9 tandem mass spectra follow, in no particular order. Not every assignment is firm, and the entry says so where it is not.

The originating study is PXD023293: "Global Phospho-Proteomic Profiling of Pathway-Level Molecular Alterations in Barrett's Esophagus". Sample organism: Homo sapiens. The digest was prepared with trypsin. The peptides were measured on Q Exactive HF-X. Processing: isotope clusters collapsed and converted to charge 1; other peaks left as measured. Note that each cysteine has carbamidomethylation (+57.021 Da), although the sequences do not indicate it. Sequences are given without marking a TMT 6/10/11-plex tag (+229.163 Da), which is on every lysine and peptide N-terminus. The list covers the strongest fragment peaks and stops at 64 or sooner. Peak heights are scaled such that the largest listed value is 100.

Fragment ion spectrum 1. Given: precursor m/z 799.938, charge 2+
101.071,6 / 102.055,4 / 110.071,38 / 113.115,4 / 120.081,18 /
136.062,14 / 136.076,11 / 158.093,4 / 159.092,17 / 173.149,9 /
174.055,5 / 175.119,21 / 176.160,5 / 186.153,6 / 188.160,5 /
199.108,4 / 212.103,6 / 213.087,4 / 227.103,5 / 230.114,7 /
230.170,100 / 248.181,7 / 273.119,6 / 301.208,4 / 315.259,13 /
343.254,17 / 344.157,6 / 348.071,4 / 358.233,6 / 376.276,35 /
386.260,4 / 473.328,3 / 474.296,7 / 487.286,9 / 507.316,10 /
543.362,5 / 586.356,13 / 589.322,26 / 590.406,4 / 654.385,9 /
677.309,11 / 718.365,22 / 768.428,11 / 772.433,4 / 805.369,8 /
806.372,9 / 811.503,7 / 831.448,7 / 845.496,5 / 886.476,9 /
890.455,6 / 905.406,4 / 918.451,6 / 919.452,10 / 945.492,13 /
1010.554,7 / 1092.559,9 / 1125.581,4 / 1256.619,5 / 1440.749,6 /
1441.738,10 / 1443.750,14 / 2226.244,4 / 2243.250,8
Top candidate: LMDEINFMK (0.99)
Mods: only the fixed ones; Theoretical neutral mass: 1597.8614 Da; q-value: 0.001; Taxon: Homo sapiens; Peptide ends: one end was not made by the enzyme; Order not shown by the fragments: none
Ion assignments:
m/z 102.055: Imm-E
m/z 120.081: Imm-F
m/z 230.170: cleaved tag
m/z 315.259: a1
m/z 343.254: b1
m/z 376.276: y1
m/z 474.296: b2
m/z 507.316: y2
m/z 589.322: b3
m/z 654.385: y3
m/z 718.365: b4
m/z 768.428: y4
m/z 831.448: b5
m/z 945.492: b6
m/z 1010.554: y6
m/z 1092.559: b7
m/z 1125.581: y7
m/z 1256.619: y8

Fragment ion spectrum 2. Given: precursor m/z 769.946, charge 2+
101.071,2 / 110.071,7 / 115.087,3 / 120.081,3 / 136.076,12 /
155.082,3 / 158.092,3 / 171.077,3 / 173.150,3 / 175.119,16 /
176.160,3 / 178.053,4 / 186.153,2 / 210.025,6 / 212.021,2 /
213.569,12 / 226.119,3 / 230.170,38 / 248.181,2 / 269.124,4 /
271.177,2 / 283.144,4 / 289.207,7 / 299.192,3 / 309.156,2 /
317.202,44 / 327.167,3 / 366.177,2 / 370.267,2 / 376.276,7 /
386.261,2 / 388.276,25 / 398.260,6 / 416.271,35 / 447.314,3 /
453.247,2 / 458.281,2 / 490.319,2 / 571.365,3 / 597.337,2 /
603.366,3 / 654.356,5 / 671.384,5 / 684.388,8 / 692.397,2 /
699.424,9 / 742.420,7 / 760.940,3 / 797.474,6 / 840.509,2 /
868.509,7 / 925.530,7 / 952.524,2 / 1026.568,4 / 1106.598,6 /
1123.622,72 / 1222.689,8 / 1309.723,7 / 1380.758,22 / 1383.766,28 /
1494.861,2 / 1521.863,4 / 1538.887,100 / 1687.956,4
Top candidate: SVPGNLAGPTQLR (0.99)
Mods: only the fixed ones; Theoretical neutral mass: 1537.8779 Da; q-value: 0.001; Taxon: Homo sapiens; Peptide ends: one end was not made by the enzyme; Order not shown by the fragments: G4-N5, P9-T10, Q11-L12
Ion assignments:
m/z 101.071: Imm-Q
m/z 155.082: int(PG)
m/z 158.092: y1-NH3
m/z 175.119: y1
m/z 226.119: int(AGP)
m/z 230.170: cleaved tag
m/z 269.124: int(PGN)
m/z 271.177: y2-NH3
m/z 289.207: a1
m/z 309.156: int(PTQ-H2O)
m/z 317.202: b1
m/z 327.167: int(PTQ)
m/z 388.276: a2
m/z 398.260: b2-H2O
m/z 416.271: b2
m/z 453.247: int(PGNLA)
m/z 597.337: y5-NH3
m/z 654.356: y6-NH3
m/z 671.384: y6
m/z 684.388: b5
m/z 742.420: y7
m/z 760.940: precursor-H2O(2+)
m/z 797.474: b6
m/z 840.509: a7
m/z 868.509: b7
m/z 925.530: b8
m/z 952.524: y9-NH3
m/z 1026.568: y10
m/z 1106.598: b10-NH3
m/z 1123.622: b10
m/z 1222.689: y12
m/z 1538.887: precursor

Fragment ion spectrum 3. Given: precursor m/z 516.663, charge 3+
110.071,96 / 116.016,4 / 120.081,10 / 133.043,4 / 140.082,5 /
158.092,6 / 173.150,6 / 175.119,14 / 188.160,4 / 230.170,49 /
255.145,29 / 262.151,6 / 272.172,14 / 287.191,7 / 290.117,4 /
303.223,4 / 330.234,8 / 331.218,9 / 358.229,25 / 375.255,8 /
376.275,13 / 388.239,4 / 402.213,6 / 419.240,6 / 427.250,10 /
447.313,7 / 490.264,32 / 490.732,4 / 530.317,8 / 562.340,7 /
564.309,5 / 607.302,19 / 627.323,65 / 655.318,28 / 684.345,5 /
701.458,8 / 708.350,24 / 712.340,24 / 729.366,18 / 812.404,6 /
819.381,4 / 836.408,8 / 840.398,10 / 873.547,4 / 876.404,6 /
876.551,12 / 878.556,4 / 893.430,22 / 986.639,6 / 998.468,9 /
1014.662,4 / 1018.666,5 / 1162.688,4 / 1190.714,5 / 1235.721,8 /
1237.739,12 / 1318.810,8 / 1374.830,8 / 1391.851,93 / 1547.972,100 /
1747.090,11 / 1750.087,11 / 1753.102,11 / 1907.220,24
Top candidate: SNVVKGEK (0.20); or GDAVTKAAK (0.10); or something unlisted (0.70)
More than one peptide fits the precursor and some of the fragments.
Ion assignments, assuming the first:
m/z 230.170: cleaved tag
m/z 376.275: y1
m/z 530.317: b3
m/z 562.340: y3
m/z 986.639: b5
m/z 1018.666: y5
m/z 1547.972: precursor

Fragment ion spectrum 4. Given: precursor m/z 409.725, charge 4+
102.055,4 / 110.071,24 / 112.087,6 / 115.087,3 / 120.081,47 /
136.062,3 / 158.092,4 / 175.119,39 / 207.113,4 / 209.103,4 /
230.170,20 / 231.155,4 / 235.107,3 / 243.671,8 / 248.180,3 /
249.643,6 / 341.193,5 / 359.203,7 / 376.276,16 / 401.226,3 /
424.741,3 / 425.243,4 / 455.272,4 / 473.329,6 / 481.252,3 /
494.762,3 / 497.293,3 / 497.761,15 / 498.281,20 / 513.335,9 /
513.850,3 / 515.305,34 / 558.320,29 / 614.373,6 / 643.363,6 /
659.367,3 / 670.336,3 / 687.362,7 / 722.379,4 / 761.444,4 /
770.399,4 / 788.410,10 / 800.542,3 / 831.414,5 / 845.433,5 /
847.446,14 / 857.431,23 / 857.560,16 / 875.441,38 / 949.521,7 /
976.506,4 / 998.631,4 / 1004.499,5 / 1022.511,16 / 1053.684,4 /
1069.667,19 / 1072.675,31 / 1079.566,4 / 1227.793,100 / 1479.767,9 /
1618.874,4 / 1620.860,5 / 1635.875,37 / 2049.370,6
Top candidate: RGN(+0.98)ETSFVPSRR (0.95)
Mods: deamidation on N3; Theoretical neutral mass: 1634.8692 Da; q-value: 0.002; Taxon: Homo sapiens; Order not shown by the fragments: R1-N3, P9-R11
Ion assignments:
m/z 102.055: Imm-E
m/z 112.087: Imm-R-NH3
m/z 120.081: Imm-F
m/z 158.092: y1-NH3
m/z 175.119: y1
m/z 207.113: int(SF-CO)
m/z 230.170: cleaved tag
m/z 235.107: int(SF)
m/z 249.643: y4-NH3(2+)
m/z 341.193: int(PSR)
m/z 401.226: y3-NH3
m/z 424.741: y7(2+)
m/z 497.293: y4-H2O
m/z 498.281: y4-NH3
m/z 515.305: y4
m/z 558.320: b3
m/z 614.373: y5
m/z 659.367: a4
m/z 670.336: b4-NH3
m/z 687.362: b4
m/z 722.379: b11-H2O(2+)
m/z 761.444: y6
m/z 770.399: b5-H2O
m/z 788.410: b5
m/z 847.446: a6
m/z 857.431: b6-H2O
m/z 875.441: b6
m/z 949.521: y8
m/z 1004.499: b7-H2O
m/z 1022.511: b7
m/z 1635.875: precursor

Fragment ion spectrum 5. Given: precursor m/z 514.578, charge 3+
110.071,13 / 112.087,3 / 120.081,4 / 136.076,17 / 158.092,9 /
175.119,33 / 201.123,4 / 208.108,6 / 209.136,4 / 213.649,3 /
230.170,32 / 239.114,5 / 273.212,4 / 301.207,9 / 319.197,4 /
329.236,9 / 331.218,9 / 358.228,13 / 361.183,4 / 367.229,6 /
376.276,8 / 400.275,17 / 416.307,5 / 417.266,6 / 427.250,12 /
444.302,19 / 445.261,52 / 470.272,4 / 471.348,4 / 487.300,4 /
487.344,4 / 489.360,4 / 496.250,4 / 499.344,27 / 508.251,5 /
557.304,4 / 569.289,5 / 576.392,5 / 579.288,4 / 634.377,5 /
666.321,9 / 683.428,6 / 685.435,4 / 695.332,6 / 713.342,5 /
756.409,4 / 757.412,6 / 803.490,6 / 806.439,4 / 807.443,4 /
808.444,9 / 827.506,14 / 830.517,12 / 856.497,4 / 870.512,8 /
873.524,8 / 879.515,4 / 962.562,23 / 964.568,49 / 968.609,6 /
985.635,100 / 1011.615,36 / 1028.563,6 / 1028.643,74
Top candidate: HSN(+0.98)GSYSAFGER (0.90)
Mods: deamidation on N3; Theoretical neutral mass: 1540.7109 Da; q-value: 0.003; Taxon: Homo sapiens; Order not shown by the fragments: S2-N3, G4-S5, G10-E11
Ion assignments:
m/z 110.071: Imm-H
m/z 112.087: Imm-R-NH3
m/z 120.081: Imm-F
m/z 136.076: Imm-Y
m/z 158.092: y1-NH3
m/z 175.119: y1
m/z 230.170: cleaved tag
m/z 361.183: y3
m/z 367.229: b1
m/z 508.251: y4
m/z 569.289: b3
m/z 579.288: y5
m/z 666.321: y6
m/z 695.332: b5-H2O
m/z 713.342: b5

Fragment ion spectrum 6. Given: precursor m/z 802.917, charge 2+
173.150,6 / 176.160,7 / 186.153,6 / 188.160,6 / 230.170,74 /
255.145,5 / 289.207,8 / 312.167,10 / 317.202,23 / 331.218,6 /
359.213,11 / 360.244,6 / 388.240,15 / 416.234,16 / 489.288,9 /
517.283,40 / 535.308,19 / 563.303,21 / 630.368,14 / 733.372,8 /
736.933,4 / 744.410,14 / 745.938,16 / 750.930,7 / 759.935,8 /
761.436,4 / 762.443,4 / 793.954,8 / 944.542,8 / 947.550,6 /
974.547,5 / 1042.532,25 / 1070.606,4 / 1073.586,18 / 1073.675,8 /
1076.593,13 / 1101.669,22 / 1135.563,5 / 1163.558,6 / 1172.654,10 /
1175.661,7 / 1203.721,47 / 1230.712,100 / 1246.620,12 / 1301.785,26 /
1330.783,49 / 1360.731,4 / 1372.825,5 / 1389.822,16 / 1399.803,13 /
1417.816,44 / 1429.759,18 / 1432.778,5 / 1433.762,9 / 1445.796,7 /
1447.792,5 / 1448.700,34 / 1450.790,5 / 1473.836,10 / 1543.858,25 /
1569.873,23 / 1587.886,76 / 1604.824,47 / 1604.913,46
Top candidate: EGFP(+15.99)GP(+15.99)P(+15.99)GFIGPR (0.40); or something unlisted (0.60)
Ion assignments:
m/z 230.170: cleaved tag
m/z 255.145: y2-NH3
m/z 312.167: y3-NH3
m/z 331.218: a1
m/z 359.213: b1
m/z 388.240: a2
m/z 416.234: b2
m/z 535.308: a3
m/z 563.303: b3
m/z 733.372: b5
m/z 1042.532: y10
m/z 1135.563: a9
m/z 1163.558: b9
m/z 1246.620: y12
m/z 1604.824: precursor

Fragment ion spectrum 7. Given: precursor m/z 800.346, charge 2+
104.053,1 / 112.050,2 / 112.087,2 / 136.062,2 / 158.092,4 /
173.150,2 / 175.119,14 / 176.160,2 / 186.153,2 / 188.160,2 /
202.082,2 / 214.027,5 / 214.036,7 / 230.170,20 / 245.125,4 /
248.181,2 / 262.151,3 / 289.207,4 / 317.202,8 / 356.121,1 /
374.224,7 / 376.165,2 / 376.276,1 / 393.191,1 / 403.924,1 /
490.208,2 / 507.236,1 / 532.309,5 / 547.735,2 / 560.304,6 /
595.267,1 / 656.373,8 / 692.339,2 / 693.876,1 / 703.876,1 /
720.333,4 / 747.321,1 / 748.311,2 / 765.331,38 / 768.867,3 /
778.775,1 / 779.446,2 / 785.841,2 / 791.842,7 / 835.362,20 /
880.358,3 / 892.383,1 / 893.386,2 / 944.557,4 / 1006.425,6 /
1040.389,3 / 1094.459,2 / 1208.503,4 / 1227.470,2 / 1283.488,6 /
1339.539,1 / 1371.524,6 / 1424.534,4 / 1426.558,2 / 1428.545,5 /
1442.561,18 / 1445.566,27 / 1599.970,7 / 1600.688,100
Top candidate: SGWCDGNSNMSR (0.99)
Mods: only the fixed ones; Theoretical neutral mass: 1598.6769 Da; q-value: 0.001; Taxon: Homo sapiens; Peptide ends: one end was not made by the enzyme; Order not shown by the fragments: none
Ion assignments:
m/z 104.053: Imm-M
m/z 112.087: Imm-R-NH3
m/z 158.092: y1-NH3
m/z 175.119: y1
m/z 230.170: cleaved tag
m/z 245.125: y2-NH3
m/z 262.151: y2
m/z 289.207: a1
m/z 317.202: b1
m/z 374.224: b2
m/z 376.165: y3-NH3
m/z 393.191: y3
m/z 490.208: y4-NH3
m/z 507.236: y4
m/z 532.309: a3
m/z 560.304: b3
m/z 692.339: a4
m/z 720.333: b4
m/z 747.321: y7-H2O
m/z 748.311: y7-NH3
m/z 765.331: y7
m/z 835.362: b5
m/z 880.358: y8
m/z 892.383: b6
m/z 1006.425: b7
m/z 1040.389: y9
m/z 1283.488: y11

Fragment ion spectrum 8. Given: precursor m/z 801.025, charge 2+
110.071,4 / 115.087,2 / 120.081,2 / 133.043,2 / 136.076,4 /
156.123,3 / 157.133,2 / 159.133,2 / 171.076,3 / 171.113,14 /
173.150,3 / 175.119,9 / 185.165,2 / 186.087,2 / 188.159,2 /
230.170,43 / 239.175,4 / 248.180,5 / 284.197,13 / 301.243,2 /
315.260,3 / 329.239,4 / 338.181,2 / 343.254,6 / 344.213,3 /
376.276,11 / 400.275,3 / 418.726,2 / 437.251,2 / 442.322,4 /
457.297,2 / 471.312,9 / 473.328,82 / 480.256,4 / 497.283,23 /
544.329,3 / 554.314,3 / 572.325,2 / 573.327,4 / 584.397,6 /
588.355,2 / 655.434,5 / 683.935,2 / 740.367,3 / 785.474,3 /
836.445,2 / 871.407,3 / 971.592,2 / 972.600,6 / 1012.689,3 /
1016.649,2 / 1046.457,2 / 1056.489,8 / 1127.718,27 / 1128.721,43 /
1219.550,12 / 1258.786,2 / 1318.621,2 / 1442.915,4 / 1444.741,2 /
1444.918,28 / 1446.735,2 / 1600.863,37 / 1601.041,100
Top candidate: LGAIAKDPK at M+1 (0.99)
Mods: only the fixed ones; Theoretical neutral mass: 1599.0328 Da; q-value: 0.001; Taxon: Homo sapiens; Order not shown by the fragments: none
Ion assignments:
m/z 230.170: cleaved tag
m/z 315.260: a1
m/z 343.254: b1
m/z 376.276: y1
m/z 400.275: b2
m/z 471.312: b3
m/z 473.328: y2
m/z 544.329: int(AKD)
m/z 584.397: b4
m/z 588.355: y3
m/z 655.434: b5
m/z 1012.689: b6
m/z 1016.649: y5
m/z 1127.718: b7
m/z 1128.721: b7 M+1

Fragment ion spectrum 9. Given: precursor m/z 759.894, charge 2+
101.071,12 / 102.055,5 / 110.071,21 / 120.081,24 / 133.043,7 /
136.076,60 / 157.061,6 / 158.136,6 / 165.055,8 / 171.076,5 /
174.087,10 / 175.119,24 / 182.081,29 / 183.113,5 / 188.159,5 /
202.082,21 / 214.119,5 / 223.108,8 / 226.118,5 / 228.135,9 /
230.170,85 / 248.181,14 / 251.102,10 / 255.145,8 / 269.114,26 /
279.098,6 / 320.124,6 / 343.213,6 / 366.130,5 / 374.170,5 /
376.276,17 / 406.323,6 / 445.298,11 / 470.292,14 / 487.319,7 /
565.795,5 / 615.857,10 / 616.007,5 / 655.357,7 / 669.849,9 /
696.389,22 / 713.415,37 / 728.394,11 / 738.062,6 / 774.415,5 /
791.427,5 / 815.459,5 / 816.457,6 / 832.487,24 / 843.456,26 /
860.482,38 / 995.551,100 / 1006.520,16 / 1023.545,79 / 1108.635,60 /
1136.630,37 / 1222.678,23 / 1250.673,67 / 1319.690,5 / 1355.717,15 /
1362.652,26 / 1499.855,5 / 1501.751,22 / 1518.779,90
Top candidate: TRPEFYLNSY (0.99)
Mods: only the fixed ones; Theoretical neutral mass: 1517.7717 Da; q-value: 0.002; Taxon: Homo sapiens; Peptide ends: one end was not made by the enzyme; Order not shown by the fragments: T1-R2, P3-E4
Ion assignments:
m/z 102.055: Imm-E
m/z 120.081: Imm-F
m/z 136.076: Imm-Y
m/z 182.081: y1
m/z 230.170: cleaved tag
m/z 251.102: y2-H2O
m/z 269.114: y2
m/z 366.130: y3-NH3
m/z 374.170: int(PEF)
m/z 470.292: b2-NH3
m/z 487.319: b2
m/z 696.389: b4-NH3
m/z 713.415: b4
m/z 832.487: a5
m/z 843.456: b5-NH3
m/z 860.482: b5
m/z 995.551: a6
m/z 1006.520: b6-NH3
m/z 1023.545: b6
m/z 1108.635: a7
m/z 1136.630: b7
m/z 1222.678: a8
m/z 1250.673: b8
m/z 1319.690: b9-H2O
m/z 1518.779: precursor